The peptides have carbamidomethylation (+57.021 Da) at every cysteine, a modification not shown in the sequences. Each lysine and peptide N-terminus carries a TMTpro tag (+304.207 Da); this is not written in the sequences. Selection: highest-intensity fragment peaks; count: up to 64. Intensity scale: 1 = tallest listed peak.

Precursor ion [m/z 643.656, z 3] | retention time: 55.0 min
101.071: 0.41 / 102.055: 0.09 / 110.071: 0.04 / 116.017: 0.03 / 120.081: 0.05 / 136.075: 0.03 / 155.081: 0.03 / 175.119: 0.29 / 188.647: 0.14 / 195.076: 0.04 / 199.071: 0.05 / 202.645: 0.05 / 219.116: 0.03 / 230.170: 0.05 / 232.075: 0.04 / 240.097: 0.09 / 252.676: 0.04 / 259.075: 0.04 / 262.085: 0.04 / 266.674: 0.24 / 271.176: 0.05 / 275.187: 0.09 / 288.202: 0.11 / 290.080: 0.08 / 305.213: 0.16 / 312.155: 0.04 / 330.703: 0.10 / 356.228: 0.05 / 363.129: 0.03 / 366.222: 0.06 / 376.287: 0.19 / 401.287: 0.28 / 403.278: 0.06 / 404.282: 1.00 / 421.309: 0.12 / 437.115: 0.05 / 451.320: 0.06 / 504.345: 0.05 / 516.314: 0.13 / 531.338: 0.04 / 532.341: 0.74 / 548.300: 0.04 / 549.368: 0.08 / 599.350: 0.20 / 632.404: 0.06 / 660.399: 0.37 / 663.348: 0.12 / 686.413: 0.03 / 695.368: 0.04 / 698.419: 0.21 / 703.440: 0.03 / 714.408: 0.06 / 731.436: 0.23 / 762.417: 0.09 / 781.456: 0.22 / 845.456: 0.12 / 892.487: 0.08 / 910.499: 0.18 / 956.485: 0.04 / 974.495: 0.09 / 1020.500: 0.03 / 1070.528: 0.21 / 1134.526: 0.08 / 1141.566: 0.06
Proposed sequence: VQQACEM(+15.99)VM(+15.99)DILR (99%)
Modified residues: oxidation on M7 and oxidation on M9 | Elemental formula: C73[13C]7H138N20[15N]2O26S3 | Theoretical neutral mass: 1927.9490 Da | Matched intensity: 68% | Backbone bonds with an ion: 11 of 12 | Measured neutral mass: 1927.946 Da | Order not shown by the fragments: C5-E6
Ion assignments:
- 101.07: immonium Q
- 102.06: immonium E
- 175.12: y1
- 232.08: int. AC
- 262.09: int. CE-28
- 271.18: y2-17
- 288.20: y2
- 290.08: int. CE
- 305.21: cleaved tag
- 376.29: a1
- 401.29: y3
- 404.28: b1
- 437.12: int. CEM(+15.99)
- 504.35: a2
- 516.31: y4
- 532.34: b2
- 599.35: y5-64
- 632.40: a3
- 660.40: b3
- 663.35: y5
- 698.42: y6-64
- 703.44: a4
- 714.41: b4-17
- 731.44: b4
- 762.42: y6
- 845.46: y7-64
- 974.50: y8-64
- 1020.50: b6
- 1134.53: y9-64

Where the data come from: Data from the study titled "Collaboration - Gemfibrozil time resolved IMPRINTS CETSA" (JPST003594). The sample was obtained from Homo sapiens. Sample conditions: strain: PC3; fraction: 8. Proteolysis was carried out with trypsin. Mass spectrometer: Q Exactive. Fragmentation method: HCD.